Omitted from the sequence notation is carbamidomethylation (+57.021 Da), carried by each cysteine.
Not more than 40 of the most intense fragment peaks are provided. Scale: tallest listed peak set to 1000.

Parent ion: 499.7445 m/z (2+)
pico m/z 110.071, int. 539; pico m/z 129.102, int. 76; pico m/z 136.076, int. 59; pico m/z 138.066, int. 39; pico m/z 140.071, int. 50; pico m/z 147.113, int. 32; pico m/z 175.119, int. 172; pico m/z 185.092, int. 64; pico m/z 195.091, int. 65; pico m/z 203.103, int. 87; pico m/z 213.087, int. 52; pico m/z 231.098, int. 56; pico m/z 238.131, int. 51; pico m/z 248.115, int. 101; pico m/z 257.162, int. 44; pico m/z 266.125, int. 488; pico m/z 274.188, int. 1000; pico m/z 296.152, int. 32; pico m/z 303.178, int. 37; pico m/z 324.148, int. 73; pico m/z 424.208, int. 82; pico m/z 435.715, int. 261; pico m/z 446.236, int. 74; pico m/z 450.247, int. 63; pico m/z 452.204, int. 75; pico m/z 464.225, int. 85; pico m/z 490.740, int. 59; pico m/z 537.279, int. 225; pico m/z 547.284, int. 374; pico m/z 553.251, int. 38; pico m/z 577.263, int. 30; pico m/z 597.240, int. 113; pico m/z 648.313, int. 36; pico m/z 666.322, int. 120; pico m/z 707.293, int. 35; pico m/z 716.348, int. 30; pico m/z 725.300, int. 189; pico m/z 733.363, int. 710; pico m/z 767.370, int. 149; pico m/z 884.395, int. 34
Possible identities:
1) AGHWTGDVR (confidence 0.99)
Modifications: none; Formula: C43H63N15O13; Theoretical neutral mass: 997.4730 Da; Error: +1.5 ppm; Explained intensity: 76%; Backbone bonds with an ion: 7 of 8; From protein: Lysosomal alpha-glucosidase (Gaa, P70699); Position in protein: 610-618; Taxon: Mus musculus; Measured neutral mass: 997.474 Da; Peptide ends: one end was not made by the enzyme
Peak annotations: imm. H (110.071), y1 (175.119), a3 (238.131), b3-H2O (248.115), y2-NH3 (257.162), b3 (266.125), y2 (274.188), internal HW-CO (296.152), internal HW (324.148), a4 (424.208), y7²⁺ (435.715), y4 (446.236), b4 (452.204), y8²⁺ (464.225), parent-H2O²⁺ (490.740), y5 (547.284), b5 (553.251), b7-H2O (707.293), b7 (725.300), y6 (733.363)

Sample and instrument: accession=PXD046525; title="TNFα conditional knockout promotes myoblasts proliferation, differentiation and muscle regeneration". Organism(s): Mus musculus. The peptides come from proteins digested with trypsin. Setup: Orbitrap Exploris 480, HCD.